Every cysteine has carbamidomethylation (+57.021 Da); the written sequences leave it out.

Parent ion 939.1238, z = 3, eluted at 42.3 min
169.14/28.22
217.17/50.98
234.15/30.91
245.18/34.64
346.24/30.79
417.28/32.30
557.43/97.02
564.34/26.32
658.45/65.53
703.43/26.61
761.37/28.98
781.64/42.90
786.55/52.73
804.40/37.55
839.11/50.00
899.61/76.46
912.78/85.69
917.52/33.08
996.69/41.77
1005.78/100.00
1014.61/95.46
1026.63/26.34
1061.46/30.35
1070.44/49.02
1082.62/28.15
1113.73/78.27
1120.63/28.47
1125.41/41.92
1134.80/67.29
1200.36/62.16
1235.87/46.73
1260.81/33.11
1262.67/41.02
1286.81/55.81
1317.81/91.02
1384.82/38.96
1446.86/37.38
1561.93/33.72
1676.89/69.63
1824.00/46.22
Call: LMTAMEEWFDDEGFVDIKTPLISK (prob. 0.99)
Elemental formula: C128H195N27O40S2; Theoretical neutral mass: 2814.3496 Da; Precursor mass error: -0.0 ppm; Intensity explained: 76%; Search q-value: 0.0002; Residues the ladder does not order: L1-M2, P20-I22, S23-K24
Peak assignments: y2 = 234.15, y5 = 557.43, y6 = 658.45, y7 = 786.55, y8 = 899.61, y9 = 1014.61, y10 = 1113.73, y11 = 1260.81, y12 = 1317.81, y13 = 1446.86, y14 = 1561.93, y14²⁺ = 781.64, y15 = 1676.89, y15²⁺ = 839.11, y16 = 1824.00, y16²⁺ = 912.78, y17²⁺ = 1005.78, y19²⁺ = 1134.80, y20²⁺ = 1200.36, y21²⁺ = 1235.87, b2 = 245.18, b3 = 346.24, b4 = 417.28, a2 = 217.17, y9-H2O or y17-H2O²⁺ = 996.69, y18²⁺ or b18-H2O²⁺ = 1070.44

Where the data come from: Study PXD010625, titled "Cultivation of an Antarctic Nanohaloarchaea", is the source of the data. Experimental condition: run type: fraction series; organism: Candidatus Nanohaloarchaeum antarcticus with Halorubrum lacusprofundi (enrichment co-culture); material: cells (whole cell protein extract); extract: SDS-PAGE gel slice, in-gel trypsin digest; fraction: gel slice 52-95 kDa. Cleavage enzyme: trypsin. Run on Orbitrap Fusion Lumos. Fragment m/z values are accurate only to about 0.5.